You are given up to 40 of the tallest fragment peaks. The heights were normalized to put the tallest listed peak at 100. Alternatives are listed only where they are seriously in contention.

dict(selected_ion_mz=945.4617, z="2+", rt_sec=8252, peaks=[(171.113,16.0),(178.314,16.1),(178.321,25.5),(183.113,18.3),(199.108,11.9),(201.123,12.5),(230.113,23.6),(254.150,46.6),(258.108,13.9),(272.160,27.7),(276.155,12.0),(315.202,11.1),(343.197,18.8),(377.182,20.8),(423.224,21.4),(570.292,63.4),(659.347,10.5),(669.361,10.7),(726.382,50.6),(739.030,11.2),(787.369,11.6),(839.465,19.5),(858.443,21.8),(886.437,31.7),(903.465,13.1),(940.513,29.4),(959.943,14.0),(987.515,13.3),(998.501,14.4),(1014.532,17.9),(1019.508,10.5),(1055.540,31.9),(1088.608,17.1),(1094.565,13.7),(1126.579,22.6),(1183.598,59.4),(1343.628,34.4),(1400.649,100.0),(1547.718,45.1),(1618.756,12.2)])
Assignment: ISAAFGC[Carbamidomethyl]GADTLGVFFEK
Confidence: near certain
Modified residues: carbamidomethylation on C7
Calculated mass: 1888.9029 Da
Explained intensity: 73%
Cleavages seen: 15 of 17
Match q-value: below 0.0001
Stretches of unproven order: I1-S2, E17-K18
Ions assigned: 171.11 -> internal LG | 183.11 -> b2-18 | 201.12 -> b2 | 230.11 -> internal SAA | 254.15 -> b3-18 | 272.16 -> b3 | 276.16 -> y2 | 315.20 -> a4 | 343.20 -> b4 | 377.18 -> internal SAAF | 423.22 -> y3 | 570.29 -> y4 | 669.36 -> y5 | 726.38 -> y6 | 839.47 -> y7 | 940.51 -> y8 | 1055.54 -> y9 | 1126.58 -> y10 | 1183.60 -> y11 | 1343.63 -> y12 | 1400.65 -> y13 | 1547.72 -> y14 | 1618.76 -> y15

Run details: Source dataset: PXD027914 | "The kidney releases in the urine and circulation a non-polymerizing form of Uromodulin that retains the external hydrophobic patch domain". Experimental condition: organism: Homo sapiens; method: Orbitrap Fusion Lumos, trypsin digest, EThcD. The protein sample was treated with trypsin for digestion. Acquired with HCD fragmentation.